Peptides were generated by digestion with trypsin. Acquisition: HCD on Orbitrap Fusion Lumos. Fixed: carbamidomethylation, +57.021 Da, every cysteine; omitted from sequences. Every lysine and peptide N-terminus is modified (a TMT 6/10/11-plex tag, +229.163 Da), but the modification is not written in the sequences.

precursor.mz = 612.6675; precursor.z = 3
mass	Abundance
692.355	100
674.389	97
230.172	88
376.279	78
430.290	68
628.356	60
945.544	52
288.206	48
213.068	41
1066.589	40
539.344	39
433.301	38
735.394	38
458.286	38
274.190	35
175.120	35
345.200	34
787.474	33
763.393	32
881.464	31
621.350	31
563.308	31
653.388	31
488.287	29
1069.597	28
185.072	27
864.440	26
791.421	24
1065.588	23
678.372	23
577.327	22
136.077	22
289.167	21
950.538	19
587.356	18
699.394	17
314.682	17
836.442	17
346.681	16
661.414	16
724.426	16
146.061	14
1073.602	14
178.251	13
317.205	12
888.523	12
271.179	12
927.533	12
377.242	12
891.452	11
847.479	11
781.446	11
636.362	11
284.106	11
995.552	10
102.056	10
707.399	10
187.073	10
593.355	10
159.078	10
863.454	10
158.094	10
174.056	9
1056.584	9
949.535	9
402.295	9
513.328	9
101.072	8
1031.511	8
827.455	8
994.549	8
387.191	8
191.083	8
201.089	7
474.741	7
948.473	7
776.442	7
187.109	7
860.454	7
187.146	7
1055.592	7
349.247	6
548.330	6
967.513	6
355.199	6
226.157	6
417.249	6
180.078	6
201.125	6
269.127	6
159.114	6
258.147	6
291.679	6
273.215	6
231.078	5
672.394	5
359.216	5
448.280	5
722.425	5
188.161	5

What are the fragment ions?
101.072 imm(Q)
102.056 imm(E)
158.094 y1-NH3
175.120 y1
230.172 tag ion
258.147 int(SVA)
271.179 y2-NH3
288.206 y2
317.205 b1
387.191 int(SVAE)
402.295 a2
417.249 y3
430.290 b2
488.287 y4
513.328 b3-CH4SO
577.327 b3
587.356 y5
628.356 b4-CH4SO
674.389 y6
692.355 b4
699.394 b5-CH4SO
735.394 a5
763.393 b5
787.474 y7
827.455 b6-CH4SO
863.454 a6
888.523 y8
891.452 b6
927.533 y9-H2O
945.544 y9
948.473 b7
1031.511 b8-H2O
1055.592 y10-H2O
1056.584 y10-NH3
1073.602 y10

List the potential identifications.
{"SLM[Oxidation]DAQGTISVAEIR": "99%"}
Likely interfering peptide: FADLDGK, 2+, precursor 612.36. Ions: y1 376.279, y2 433.301, b2 448.280, y3 548.330, b3 563.308, y4 661.414, y5 776.442, b5 791.421, y6 847.479